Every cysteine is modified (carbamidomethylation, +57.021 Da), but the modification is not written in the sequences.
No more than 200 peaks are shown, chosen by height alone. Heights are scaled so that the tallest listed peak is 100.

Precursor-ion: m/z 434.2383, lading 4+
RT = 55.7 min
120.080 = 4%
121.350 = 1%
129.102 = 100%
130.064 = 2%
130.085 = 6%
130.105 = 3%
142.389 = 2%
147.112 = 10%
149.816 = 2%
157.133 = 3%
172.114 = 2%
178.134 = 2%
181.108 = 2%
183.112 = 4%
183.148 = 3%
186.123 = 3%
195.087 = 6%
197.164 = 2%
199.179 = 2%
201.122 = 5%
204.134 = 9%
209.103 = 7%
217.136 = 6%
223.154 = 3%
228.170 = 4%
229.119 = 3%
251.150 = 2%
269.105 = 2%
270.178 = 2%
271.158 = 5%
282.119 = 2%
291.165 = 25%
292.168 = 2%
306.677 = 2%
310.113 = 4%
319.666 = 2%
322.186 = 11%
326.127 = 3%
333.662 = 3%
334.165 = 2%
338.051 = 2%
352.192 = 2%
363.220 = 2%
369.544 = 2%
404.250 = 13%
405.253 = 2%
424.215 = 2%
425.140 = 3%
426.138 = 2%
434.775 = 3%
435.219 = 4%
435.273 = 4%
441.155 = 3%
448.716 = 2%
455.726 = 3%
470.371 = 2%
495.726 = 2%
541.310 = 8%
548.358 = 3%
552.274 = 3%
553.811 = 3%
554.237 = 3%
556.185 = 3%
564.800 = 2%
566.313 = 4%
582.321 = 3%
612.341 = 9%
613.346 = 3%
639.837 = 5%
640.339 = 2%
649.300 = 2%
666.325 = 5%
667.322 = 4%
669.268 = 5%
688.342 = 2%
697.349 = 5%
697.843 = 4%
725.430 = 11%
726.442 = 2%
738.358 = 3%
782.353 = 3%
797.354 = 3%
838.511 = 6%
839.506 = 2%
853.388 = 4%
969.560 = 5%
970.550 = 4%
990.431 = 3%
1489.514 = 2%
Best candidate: VKLDN[+0.9840]GHMILAHISGK
Probability correct: 99%
Other candidates: n/a
Theoretical neutral mass: 1732.9294 Da
Precursor mass error: -3.1 ppm
Backbone bonds with an ion: 14 of 15
Source protein: Translation initiation factor IF-1 (infA, A0A0K2GAM5)
Position in protein: 24-39
Observed mass: 1732.924 Da
Fragment ions:
147.112 y1
204.134 y2
291.165 y3
404.250 y4
541.310 y5
271.158 y5++
181.108 y5+++
612.341 y6
306.677 y6++
725.430 y7
363.220 y7++
838.511 y8
969.560 y9
553.811 y10++
369.544 y10+++
582.321 y11++
639.837 y12++
697.349 y13++
228.170 b2
448.716 b8++
129.102 y1-H2O
130.085 y1-NH3
186.123 y2-H2O
688.342 y13-H2O++
310.113 int N[+0.9840]GH
322.186 int LAH
326.127 int GHM
425.140 int DN[+0.9840]GH
435.273 int ILAH
441.155 int N[+0.9840]GHM
130.105 y1-H2O M+1
292.168 y3 M+1
405.253 y4 M+1
613.346 y6 M+1
640.339 y12++ M+1

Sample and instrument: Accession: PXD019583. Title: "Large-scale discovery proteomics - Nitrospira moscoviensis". The origin of the sample is Nitrospira moscoviensis. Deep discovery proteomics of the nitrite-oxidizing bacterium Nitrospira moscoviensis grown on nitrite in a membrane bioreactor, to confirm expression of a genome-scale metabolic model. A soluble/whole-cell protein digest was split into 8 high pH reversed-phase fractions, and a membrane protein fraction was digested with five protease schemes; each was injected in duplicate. Enzymatic digestion was performed using trypsin. Instrument: Q Exactive.